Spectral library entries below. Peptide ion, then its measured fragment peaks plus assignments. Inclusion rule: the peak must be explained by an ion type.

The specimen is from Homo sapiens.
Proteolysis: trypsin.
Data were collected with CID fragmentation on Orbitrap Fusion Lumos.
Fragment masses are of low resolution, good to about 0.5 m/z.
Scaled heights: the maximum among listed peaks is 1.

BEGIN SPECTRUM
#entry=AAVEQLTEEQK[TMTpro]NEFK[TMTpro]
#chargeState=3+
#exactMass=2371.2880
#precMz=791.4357
m/z;Abundance;ion
766.2;1.000;y7++ or b11++
888.0;0.916;b13++
598.4;0.713;y2+
451.2;0.406;y1+
881.0;0.370;y9++
961.6;0.318;b14++
841.3;0.297;y4+
872.3;0.248;y9-H2O++ or y9-NH3++
823.7;0.201;b12++
637.2;0.171;y5++
727.3;0.159;y3+
937.4;0.153;y10++
830.3;0.141;y8++
952.5;0.129;b14-H2O++
1099.4;0.101;b10+
757.0;0.093;y7-H2O++
971.4;0.087;b9+
612.2;0.081;b6+
713.3;0.043;b7+
728.3;0.041;y3+ isotope
972.5;0.028;b9+ isotope
499.2;0.027;b5+
371.1;0.027;b4+
1100.2;0.021;b10+ isotope
END SPECTRUM
P(correct): 0.99

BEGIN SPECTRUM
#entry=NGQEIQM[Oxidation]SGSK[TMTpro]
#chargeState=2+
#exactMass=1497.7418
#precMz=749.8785
m/z;Abundance;ion
957.4;1.000;y6+
682.3;0.914;y4+
741.0;0.715;parent-H2O++
595.4;0.671;y3+
829.3;0.632;y5+
451.3;0.539;y1+
1070.5;0.364;y7+
538.3;0.357;y2+
940.3;0.294;y6-NH3+
542.2;0.278;b5+
692.7;0.251;y10++
429.1;0.226;b4+
664.2;0.222;y9++ or y4-H2O+
1199.6;0.212;y8+
525.1;0.212;b5-NH3+
1048.4;0.187;b10+
904.3;0.158;b8+
817.2;0.126;b7+
412.1;0.119;b4-NH3+
939.4;0.097;y6-H2O+
600.2;0.090;y8++
283.1;0.080;b3-NH3+
300.1;0.080;b3+
411.1;0.073;b4-H2O+
887.2;0.073;b8-NH3+
1030.3;0.062;b10-H2O+
961.3;0.054;b9+
830.2;0.048;y5+ isotope
886.3;0.048;b8-H2O+
1071.3;0.045;y7+ isotope
811.4;0.041;y5-H2O+
543.2;0.029;b5+ isotope
905.4;0.029;b8+ isotope
1181.6;0.028;y8-H2O+
818.4;0.026;b7+ isotope
413.2;0.023;b4-NH3+ isotope
END SPECTRUM
P(correct): 0.99